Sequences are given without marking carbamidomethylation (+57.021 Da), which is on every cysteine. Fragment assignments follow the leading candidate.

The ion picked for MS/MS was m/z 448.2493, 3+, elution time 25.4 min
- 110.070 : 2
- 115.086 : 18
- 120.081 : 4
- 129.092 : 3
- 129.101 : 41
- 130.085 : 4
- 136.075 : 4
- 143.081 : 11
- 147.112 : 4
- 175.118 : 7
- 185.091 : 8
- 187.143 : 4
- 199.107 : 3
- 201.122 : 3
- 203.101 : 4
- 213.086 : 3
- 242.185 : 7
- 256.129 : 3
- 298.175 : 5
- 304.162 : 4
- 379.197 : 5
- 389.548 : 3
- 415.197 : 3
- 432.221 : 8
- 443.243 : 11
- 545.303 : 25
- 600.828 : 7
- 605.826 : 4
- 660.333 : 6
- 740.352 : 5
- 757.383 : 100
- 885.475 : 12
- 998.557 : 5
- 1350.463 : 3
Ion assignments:
a(2) 115.086
b(2) 143.081
y(1) 175.118
PD-CO internal 185.091
TT internal 203.101
PD internal 213.086
LK internal 242.185
y(2) 304.162
y(6)²⁺ 379.197
y(3)-NH3 415.197
y(3) 432.221
y(7)²⁺ 443.243
y(4) 545.303
y(10)²⁺ 600.828
y(5) 660.333
y(6)-NH3 740.352
y(6) 757.383
y(7) 885.475
y(8) 998.557
Proposed sequence: AATTLKPDLQER (prob. 99%)
PTMs: none; Elemental formula: C57H99N17O20; Precursor error: +0.6 ppm; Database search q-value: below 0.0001; From protein: Micro-fibrillar-associated protein 1 (TGME49_214590, A0A125YVK8); Precursor neutral mass: 1341.726 Da

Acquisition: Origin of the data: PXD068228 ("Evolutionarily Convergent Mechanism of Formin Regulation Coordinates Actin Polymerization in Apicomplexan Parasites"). organism=Toxoplasma gondii ME49. The sample: strain: ME49; extract: in-gel tryptic digest. Proteins were digested with trypsin. Spectra were acquired on Orbitrap Eclipse.